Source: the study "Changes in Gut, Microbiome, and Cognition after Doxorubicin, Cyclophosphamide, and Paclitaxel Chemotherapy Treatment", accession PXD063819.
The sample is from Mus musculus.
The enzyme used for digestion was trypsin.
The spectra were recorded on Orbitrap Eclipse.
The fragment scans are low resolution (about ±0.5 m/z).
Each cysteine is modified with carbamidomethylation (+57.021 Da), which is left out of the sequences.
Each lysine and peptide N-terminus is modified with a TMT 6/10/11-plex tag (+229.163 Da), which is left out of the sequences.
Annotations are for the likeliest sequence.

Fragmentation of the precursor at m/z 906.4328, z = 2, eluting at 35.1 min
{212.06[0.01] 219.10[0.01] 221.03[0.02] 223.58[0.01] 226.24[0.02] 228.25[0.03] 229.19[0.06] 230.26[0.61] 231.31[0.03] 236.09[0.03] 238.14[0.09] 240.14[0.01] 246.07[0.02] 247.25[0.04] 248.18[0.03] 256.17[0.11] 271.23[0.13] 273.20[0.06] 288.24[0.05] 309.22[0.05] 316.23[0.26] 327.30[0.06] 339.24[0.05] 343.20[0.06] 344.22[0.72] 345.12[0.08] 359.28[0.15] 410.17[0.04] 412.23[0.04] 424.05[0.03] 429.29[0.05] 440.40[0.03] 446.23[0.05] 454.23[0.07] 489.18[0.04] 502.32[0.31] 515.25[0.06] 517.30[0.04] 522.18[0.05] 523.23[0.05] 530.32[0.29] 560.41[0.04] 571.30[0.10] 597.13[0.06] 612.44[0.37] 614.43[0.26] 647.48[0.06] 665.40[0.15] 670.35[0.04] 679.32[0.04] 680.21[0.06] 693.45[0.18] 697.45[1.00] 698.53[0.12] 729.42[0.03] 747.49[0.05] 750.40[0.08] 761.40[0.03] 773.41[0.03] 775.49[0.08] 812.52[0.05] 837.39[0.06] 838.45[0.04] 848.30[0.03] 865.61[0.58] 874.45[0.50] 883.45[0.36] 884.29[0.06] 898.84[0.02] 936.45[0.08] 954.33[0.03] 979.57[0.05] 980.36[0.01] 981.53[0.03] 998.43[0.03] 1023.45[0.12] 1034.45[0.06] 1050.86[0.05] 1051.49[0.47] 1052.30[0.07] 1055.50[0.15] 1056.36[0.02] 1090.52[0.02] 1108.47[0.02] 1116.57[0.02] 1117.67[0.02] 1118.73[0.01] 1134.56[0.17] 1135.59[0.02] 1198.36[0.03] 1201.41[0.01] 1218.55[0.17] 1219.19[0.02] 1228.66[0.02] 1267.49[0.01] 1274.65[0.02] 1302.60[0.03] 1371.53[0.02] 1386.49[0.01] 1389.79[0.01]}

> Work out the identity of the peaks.
288.24 [y2 +LR]; 359.28 [y3 +A]; 446.23 [y4 +S]; 517.30 [y5 +A]; 614.43 [y6 +P]; 761.40 [y7 +M(ox)]; 560.41 [y11 2+]; 344.22 [b1 +N]; 530.32 [b2 +W]; 693.45 [b3 +Y]; 750.40 [b4 +G]; 865.61 [b5 +D]; 936.45 [b6 +A]; 1051.49 [b7 +D]; 271.23 [y2-NH3]; 429.29 [y4-NH3]; 1034.45 [b7-NH3]; 316.23 [a1]; 502.32 [a2]; 665.40 [a3]; 837.39 [a5]; 1023.45 [a7]; 1052.30 [b7 M+1]

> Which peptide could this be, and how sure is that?
NWYGDADM(ox)PASALR
Confidence: secure

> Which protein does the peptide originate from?
Intestinal-type alkaline phosphatase (Iap, P24822), residues 186 to 199 (shared; other genes: 1).